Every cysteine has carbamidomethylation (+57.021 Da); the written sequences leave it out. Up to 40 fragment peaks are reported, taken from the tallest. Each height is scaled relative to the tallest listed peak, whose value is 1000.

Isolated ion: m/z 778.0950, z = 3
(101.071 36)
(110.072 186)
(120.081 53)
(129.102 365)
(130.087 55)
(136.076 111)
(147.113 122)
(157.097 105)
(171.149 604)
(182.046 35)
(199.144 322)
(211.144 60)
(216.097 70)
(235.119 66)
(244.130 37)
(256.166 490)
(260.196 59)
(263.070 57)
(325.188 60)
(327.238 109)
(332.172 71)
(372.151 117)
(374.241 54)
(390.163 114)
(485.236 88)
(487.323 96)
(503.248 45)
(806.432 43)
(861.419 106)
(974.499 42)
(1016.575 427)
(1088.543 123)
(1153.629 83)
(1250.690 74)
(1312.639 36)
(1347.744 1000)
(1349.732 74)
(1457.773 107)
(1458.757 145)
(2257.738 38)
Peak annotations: {"147.113": "y1", "260.196": "y2", "374.241": "y3", "487.323": "y4", "806.432": "y7", "1016.575": "y9", "1153.629": "y10", "1250.690": "y11", "1347.744": "y12", "199.144": "b2", "256.166": "b3", "129.102": "y1-H2O", "130.087": "y1-NH3", "171.149": "a2", "157.097": "int(VG)", "211.144": "int(PI)", "216.097": "int(NT)", "235.119": "int(PH)", "244.130": "int(GVS)", "332.172": "int(PPH)", "390.163": "int(SSNT)", "101.071": "imm(Q)", "110.072": "imm(H)", "120.081": "imm(F)"}
Likeliest peptide: VVGVSSNTIQPPHPIFGDINIK (0.99)
Monoisotopic mass: 2331.2587 Da
Precursor error: +1.9 ppm
Matched intensity: 78%

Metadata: Digestion: trypsin. Mass spectrometer: Q Exactive.